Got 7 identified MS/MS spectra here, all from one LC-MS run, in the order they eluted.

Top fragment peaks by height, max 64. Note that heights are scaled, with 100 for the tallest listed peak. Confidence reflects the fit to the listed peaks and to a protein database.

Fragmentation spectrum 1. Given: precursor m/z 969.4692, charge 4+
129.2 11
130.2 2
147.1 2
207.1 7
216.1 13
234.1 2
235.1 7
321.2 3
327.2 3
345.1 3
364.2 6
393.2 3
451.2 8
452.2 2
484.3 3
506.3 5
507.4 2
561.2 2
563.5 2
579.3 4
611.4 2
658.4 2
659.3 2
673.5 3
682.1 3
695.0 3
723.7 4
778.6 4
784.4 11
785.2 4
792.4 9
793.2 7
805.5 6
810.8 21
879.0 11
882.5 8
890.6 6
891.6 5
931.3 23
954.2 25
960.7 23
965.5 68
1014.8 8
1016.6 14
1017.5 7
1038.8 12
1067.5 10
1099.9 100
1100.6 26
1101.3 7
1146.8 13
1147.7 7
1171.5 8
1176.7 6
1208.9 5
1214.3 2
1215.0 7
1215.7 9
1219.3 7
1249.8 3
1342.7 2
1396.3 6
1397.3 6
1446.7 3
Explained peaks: [(147.1, "y1"), (234.1, "y2"), (321.2, "y3"), (484.3, "y4"), (805.5, "y7"), (1016.6, "y9"), (890.6, "y16++"), (1038.8, "y19++"), (1396.3, "y26++"), (931.3, "y26+++"), (1099.9, "y31+++"), (235.1, "b2"), (364.2, "b3"), (451.2, "b4"), (579.3, "b5"), (882.5, "b25+++"), (129.2, "y1-H2O"), (216.1, "y2-H2O"), (1342.7, "y12-NH3"), (561.2, "b5-H2O"), (659.3, "b6-NH3"), (207.1, "a2"), (792.4, "b15++ or y14++"), (810.8, "b23+++ or y22+++"), (1067.5, "b10-NH3 or y30+++"), (1146.8, "b22++ or y21++"), (452.2, "b4 isotope"), (1017.5, "y9 isotope")]
Sequence: SFESKPSAHLPAGHHSEPAKPVHSQSQPNFSSYSSK
Chance of being right: 0.99
Monoisotopic mass: 3873.8459 Da
Error: +0.5 ppm
Explained intensity: 51%
Backbone bonds with an ion: 14 of 35
From protein: Tight junction protein 1 (Tjp1, P39447)

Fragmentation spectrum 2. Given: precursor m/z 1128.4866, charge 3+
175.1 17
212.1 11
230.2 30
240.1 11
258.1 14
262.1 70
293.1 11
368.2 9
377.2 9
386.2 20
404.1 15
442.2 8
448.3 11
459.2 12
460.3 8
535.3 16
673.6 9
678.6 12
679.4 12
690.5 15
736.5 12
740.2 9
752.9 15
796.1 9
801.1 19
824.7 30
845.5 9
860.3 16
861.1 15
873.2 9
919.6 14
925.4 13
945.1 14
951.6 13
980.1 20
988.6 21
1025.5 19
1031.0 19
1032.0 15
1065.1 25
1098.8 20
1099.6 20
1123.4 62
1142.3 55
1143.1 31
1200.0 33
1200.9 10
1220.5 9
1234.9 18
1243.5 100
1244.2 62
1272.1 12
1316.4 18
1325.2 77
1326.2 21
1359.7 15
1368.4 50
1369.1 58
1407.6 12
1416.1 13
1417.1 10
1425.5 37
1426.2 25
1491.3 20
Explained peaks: [(262.1, "y2"), (377.2, "y3"), (448.3, "y4"), (690.5, "y6"), (796.1, "y14++"), (988.6, "y18++"), (1098.8, "y20++"), (1142.3, "y21++"), (1200.0, "y22++"), (1243.5, "y23++"), (1368.4, "y25++"), (1425.5, "y26++"), (404.1, "b4"), (535.3, "b5"), (736.5, "b7"), (258.1, "b3-H2O"), (386.2, "b4-H2O"), (175.1, "y1 or b2")]
Sequence: SSTQMNSYSDSGYQEAGSFHNSQTVNKADSR
Chance of being right: 0.99
Monoisotopic mass: 3382.4393 Da
Error: -0.4 ppm
Explained intensity: 37%
Backbone bonds with an ion: 14 of 30
From protein: Plakophilin-4 (Pkp4, Q68FH0)

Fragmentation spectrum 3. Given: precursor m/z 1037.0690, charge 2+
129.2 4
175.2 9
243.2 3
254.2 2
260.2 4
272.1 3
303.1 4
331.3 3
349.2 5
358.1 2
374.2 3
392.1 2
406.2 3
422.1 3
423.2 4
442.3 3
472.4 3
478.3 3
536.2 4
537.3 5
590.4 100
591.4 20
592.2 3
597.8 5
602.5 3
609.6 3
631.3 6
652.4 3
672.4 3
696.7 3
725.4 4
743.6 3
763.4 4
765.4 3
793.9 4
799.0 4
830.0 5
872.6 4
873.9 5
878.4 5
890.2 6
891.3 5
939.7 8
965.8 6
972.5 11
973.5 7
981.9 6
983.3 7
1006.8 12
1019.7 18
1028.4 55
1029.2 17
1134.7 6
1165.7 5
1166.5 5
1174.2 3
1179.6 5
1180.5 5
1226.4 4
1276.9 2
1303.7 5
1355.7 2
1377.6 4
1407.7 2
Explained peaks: [(175.2, "y1"), (349.2, "y3"), (478.3, "y4"), (591.4, "y5"), (1134.7, "y10"), (696.7, "b6"), (939.7, "b8"), (331.3, "y3-H2O"), (1028.4, "precursor-H2O++"), (592.2, "y5 isotope")]
Sequence: LSLILRNEEASKQLESSR
Chance of being right: 0.90
Monoisotopic mass: 2072.1226 Da
Error: +0.4 ppm
Explained intensity: 24%
Backbone bonds with an ion: 6 of 17
From protein: Fragile X messenger ribonucleoprotein 1 (Fmr1, P35922)

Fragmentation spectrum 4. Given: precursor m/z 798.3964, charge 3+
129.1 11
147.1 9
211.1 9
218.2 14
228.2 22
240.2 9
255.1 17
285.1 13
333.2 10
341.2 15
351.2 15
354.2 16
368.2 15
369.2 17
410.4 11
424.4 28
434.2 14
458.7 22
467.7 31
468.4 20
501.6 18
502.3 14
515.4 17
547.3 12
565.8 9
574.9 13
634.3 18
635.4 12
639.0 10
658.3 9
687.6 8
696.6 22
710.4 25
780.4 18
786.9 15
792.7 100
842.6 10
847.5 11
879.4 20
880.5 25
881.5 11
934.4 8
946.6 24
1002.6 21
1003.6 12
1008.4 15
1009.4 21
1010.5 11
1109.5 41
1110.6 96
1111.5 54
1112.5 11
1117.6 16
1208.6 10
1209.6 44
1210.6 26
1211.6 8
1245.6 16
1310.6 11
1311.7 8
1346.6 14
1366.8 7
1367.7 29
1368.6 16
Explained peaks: [(147.1, "y1"), (502.3, "y5"), (658.3, "y6"), (1002.6, "y9"), (1117.6, "y10"), (1245.6, "y11"), (1346.6, "y12"), (842.6, "y15++"), (369.2, "b3"), (710.4, "b6"), (847.5, "b7"), (424.4, "b7++"), (934.4, "b8"), (467.7, "b8++"), (574.9, "b10++"), (639.0, "b11++"), (696.6, "b12++"), (946.6, "b16++"), (129.1, "y1-H2O"), (351.2, "b3-H2O"), (565.8, "b10-H2O++"), (687.6, "b12-H2O++"), (240.2, "a2"), (341.2, "a3"), (792.7, "precursor-H2O+++"), (1003.6, "y9 isotope")]
Sequence: (-17.03)-QRTPMLHSLTQDGTWRPGNSK
Chance of being right: 0.99
Monoisotopic mass: 2392.1706 Da
Error: -1.4 ppm
Explained intensity: 39%
Backbone bonds with an ion: 11 of 20
From protein: Protein Shroom2 (Shroom2, A2ALU4)

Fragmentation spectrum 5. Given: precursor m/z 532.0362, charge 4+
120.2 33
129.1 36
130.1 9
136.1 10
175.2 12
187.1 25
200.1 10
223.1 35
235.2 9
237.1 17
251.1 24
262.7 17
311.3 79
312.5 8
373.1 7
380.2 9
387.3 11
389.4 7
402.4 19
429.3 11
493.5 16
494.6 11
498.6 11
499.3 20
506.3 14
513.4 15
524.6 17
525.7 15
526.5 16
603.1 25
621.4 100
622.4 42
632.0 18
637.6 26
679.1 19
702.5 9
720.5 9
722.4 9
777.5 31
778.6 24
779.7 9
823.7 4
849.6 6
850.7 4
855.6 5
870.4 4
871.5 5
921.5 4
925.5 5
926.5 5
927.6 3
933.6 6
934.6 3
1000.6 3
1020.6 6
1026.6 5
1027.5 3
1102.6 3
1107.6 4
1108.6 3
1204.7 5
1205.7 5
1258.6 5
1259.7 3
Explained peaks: [(175.2, "y1"), (387.3, "y3"), (262.7, "y4++"), (621.4, "y5"), (311.3, "y5++"), (720.5, "y6"), (777.5, "y7"), (389.4, "y7++"), (933.6, "y9"), (1020.6, "y10"), (1107.6, "y11"), (1204.7, "y12"), (603.1, "y12++"), (402.4, "y12+++"), (702.5, "y14++"), (251.1, "b2"), (380.2, "b3"), (722.4, "b7"), (921.5, "b9"), (870.4, "b18++"), (506.3, "y4-H2O"), (1000.6, "b10-H2O"), (223.1, "a2"), (120.2, "immonium F"), (622.4, "y5 isotope"), (934.6, "y9 isotope"), (1108.6, "y11 isotope")]
Sequence: FCETGLAKAPSSGVGVPHVLR
Chance of being right: 0.99
Monoisotopic mass: 2124.1150 Da
Error: +0.3 ppm
Explained intensity: 55%
Backbone bonds with an ion: 13 of 20
From protein: Protein Shroom2 (Shroom2, A2ALU4)

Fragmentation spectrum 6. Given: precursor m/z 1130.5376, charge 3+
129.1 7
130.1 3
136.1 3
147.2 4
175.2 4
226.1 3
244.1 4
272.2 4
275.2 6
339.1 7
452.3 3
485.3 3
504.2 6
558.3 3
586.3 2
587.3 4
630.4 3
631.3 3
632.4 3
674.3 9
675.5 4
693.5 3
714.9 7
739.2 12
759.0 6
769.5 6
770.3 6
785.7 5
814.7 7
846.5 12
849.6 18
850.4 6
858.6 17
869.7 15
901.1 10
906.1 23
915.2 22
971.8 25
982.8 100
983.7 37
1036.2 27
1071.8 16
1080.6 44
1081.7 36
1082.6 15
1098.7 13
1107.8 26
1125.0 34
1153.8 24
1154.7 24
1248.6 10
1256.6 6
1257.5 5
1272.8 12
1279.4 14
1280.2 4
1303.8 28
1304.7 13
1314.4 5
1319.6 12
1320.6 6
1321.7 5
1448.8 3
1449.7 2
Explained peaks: [(147.2, "y1"), (275.2, "y2"), (674.3, "y6"), (846.5, "y8"), (1248.6, "y12"), (1319.6, "y13"), (1448.8, "y14"), (858.6, "b14++"), (915.2, "b15++"), (971.8, "b16++"), (1036.2, "b17++"), (1071.8, "b18++"), (1272.8, "b22++"), (129.1, "y1-H2O"), (586.3, "y5-NH3"), (849.6, "b14-H2O++"), (906.1, "b15-H2O++ or b24+++"), (675.5, "y6 isotope"), (1320.6, "y13 isotope"), (1449.7, "y14 isotope")]
Sequence: EMNEFIHREQNSLSLLEASEADGDAVNDKK
Chance of being right: 0.90
Monoisotopic mass: 3388.5841 Da
Error: +2.0 ppm
Explained intensity: 29%
Backbone bonds with an ion: 9 of 29
From protein: Splicing factor, arginine/serine-rich 18 (Pnisr, B2RUA1)

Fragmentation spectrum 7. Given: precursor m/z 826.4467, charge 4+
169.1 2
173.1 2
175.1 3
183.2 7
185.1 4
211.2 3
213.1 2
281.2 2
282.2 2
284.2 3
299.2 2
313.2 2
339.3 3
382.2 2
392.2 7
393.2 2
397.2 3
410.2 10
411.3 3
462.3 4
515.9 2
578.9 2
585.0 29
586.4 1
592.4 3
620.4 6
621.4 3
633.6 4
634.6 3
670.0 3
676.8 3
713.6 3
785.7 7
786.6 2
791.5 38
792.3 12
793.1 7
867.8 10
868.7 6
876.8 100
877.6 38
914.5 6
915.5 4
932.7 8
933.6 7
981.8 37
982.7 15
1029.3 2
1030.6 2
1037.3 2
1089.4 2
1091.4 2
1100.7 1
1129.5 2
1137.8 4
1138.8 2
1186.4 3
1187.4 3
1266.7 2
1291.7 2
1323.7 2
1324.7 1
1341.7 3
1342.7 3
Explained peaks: [(175.1, "y1"), (462.3, "y3"), (670.0, "y11++"), (713.6, "y12++"), (876.8, "y16++"), (585.0, "y16+++"), (981.8, "y18++"), (1137.8, "y21++"), (1186.4, "y22++"), (213.1, "b2"), (410.2, "b8++"), (932.7, "b9"), (1341.7, "b13"), (313.2, "y2-H2O"), (339.3, "b4-H2O"), (914.5, "b9-H2O"), (1323.7, "b13-H2O"), (185.1, "a2"), (791.5, "y22+++ or a8"), (867.8, "y16-H2O++ or y16-NH3++"), (915.5, "b9-H2O isotope"), (1324.7, "b13-H2O isotope"), (1342.7, "b13 isotope")]
Sequence: VLGSVEFSLPPSQPLPAGTSPIHTSLLDMRR
Chance of being right: 0.90
Monoisotopic mass: 3301.7493 Da
Error: +2.5 ppm
Explained intensity: 61%
Backbone bonds with an ion: 10 of 30

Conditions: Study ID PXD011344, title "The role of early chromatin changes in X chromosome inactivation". Sample organism: Mus musculus. Recorded for this sample: strain: TX1072 female embryonic stem cell line or derived clone; material: embryonic stem cell nuclear extract; extract: anti-FLAG immunoprecipitation, on-bead digest. The sample was digested using trypsin. Acquired on Orbitrap Fusion with HCD. Expect fragment mass errors of up to 0.5 m/z.